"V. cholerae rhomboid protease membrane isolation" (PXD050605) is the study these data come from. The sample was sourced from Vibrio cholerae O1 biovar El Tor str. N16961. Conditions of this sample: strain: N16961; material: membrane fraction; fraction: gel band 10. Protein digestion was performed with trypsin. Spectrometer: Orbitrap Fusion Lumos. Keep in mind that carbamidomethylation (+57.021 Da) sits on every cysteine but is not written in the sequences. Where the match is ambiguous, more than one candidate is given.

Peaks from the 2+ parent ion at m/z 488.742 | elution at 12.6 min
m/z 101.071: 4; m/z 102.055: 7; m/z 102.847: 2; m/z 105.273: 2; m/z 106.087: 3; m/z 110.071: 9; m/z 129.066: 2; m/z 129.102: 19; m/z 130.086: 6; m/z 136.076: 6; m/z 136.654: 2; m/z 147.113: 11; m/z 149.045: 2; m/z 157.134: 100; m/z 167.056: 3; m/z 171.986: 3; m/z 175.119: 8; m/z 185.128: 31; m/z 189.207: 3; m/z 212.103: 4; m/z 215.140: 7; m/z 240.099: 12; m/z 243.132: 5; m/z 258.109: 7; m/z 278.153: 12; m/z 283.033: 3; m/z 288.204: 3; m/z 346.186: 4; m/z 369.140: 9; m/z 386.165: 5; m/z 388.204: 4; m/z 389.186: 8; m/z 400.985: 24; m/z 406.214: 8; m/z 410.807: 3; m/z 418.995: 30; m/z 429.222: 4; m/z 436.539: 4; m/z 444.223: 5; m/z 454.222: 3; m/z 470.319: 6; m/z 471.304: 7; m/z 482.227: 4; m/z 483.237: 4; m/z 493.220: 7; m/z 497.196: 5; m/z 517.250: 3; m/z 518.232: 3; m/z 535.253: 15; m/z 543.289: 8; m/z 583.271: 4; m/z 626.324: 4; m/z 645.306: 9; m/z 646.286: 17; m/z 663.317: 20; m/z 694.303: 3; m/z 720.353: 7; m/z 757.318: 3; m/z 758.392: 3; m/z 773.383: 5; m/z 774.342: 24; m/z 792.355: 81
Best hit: ALEQEQMK
How sure: very high
Mods: none
Chemical formula: C40H69N11O15S
Calculated monoisotopic mass: 975.4695 Da
Intensity explained: 67%
Bond coverage: 6 of 7
Protein: Large ribosomal subunit protein bL19 (rplS, Q9KUF7)
Position in protein: 7-14
Observed mass: 975.469 Da
Order taken from the database: A1-L2
Peak labels: 147.11: y1, 278.15: y2, 406.21: y3, 535.25: y4, 663.32: y5, 792.36: y6, 185.13: b2, 129.10: y1-18, 130.09: y1-17, 388.20: y3-18, 389.19: y3-17, 517.25: y4-18, 518.23: y4-17, 645.31: y5-18, 646.29: y5-17, 774.34: y6-18, 444.22: y7-18(2+), 157.13: a2, 215.14: int. LE-28, 240.10: int. EQ-18, 243.13: int. LE, 258.11: int. EQ, 386.17: int. QEQ, 101.07: immonium Q, 102.06: immonium E